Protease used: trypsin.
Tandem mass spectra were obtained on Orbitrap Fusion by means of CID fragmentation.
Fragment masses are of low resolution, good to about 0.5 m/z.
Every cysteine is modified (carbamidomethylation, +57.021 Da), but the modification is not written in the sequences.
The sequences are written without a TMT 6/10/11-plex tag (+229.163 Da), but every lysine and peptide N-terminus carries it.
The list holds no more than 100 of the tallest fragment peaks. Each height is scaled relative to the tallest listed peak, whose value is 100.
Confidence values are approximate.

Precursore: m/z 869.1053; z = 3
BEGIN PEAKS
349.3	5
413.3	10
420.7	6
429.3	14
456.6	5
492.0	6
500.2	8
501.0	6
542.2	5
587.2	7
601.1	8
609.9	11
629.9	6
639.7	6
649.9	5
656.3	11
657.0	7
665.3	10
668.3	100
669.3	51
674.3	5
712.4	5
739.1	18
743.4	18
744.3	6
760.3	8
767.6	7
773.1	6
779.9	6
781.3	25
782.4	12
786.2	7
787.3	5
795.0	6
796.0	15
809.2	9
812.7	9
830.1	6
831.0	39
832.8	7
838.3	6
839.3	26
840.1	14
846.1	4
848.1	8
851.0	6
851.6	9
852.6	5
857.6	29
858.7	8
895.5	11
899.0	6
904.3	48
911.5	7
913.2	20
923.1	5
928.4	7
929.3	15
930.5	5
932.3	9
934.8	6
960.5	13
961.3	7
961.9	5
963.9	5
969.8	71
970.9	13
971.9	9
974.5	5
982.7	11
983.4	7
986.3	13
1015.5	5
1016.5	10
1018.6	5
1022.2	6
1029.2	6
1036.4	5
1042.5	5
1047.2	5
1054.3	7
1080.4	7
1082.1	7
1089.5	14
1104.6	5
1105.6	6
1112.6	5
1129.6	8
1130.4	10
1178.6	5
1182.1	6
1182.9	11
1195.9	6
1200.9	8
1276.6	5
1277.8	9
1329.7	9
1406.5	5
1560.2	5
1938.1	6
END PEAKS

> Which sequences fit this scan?
1. LAEISPAAM(ox)AEFNSFLPAAWSH (0.99)

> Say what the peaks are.
429.3 → y3
500.2 → y4
668.3 → y6
781.3 → y7
928.4 → y8
1015.5 → y9
1276.6 → y11
812.7 → y14 2+
848.1 → y15 2+
932.3 → y17 2+
656.3 → b4
743.4 → b5
911.5 → b7
982.7 → b8
1329.7 → b11
665.3 → b11 2+
796.0 → b13 2+
913.2 → b15 2+
969.8 → b16 2+
1089.5 → b19 2+
1182.1 → b20 2+
904.3 → b15-H2O 2+
960.5 → b16-H2O 2+
739.1 → y13 2+ or b12 2+
669.3 → y6 M+1
744.3 → b5 M+1
782.4 → y7 M+1

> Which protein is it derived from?
Acetyl-CoA synthetase (PAPYR_1269, A0ABQ8UX06), residues 457 to 478.

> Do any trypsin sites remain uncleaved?
Missed sites: 0.

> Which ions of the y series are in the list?
y3, y4, y6, y7, y8, y9, y11, y14, y15 and y17.

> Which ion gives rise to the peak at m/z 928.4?
mz=928.4; ion=y8; description=the last 8 residues (FLPAAWSH), charge 1+